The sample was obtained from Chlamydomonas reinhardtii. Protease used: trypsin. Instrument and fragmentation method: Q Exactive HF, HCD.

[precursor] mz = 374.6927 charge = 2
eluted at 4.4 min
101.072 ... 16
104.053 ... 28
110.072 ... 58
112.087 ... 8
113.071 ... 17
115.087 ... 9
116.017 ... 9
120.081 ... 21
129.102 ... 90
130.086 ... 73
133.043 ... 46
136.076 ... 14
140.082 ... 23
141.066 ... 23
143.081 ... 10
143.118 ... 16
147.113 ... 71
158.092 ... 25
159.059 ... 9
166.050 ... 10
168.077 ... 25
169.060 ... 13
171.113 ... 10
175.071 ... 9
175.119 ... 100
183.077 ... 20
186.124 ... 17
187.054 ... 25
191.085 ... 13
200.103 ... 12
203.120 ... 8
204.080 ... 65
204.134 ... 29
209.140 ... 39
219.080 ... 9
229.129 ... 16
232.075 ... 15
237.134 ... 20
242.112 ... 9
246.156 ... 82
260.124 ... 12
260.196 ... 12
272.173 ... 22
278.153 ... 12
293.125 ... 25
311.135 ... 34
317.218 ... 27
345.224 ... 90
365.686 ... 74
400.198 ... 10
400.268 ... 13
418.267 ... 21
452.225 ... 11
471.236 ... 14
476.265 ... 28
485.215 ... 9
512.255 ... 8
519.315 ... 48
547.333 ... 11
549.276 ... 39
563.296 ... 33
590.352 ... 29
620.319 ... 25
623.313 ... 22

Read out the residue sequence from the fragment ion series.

The neutral mass of the precursor (m/z 374.6927, 2+) is 747.371 Da.

y series from the C-terminal end, starting value H2O + H+ (19.018):
y1 175.119: +156.101 = R
y2 246.156: +71.037 = A
y3 345.224: +99.068 = V
y4 476.265: +131.041 = M
y5 563.296: +87.031 = S
y6 620.319: +57.023 = G
Difference between MH+ and the last y ion: 128.06 = Q

It matches QGSMVAR, which is 747.370 Da by calculation.

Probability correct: 99%
Interpreted peaks:
m/z 175.119: y1 +R
m/z 246.156: y2 +A
m/z 345.224: y3 +V
m/z 476.265: y4 +M
m/z 563.296: y5 +S
m/z 620.319: y6 +G
m/z 229.129: y2-NH3
m/z 168.077: b2-H2O
m/z 169.060: b2-NH3
m/z 485.215: b5-H2O
m/z 101.072: a1
m/z 158.092: a2
m/z 365.686: precursor-H2O 2+
m/z 104.053: Imm-M
m/z 112.087: Imm-R-NH3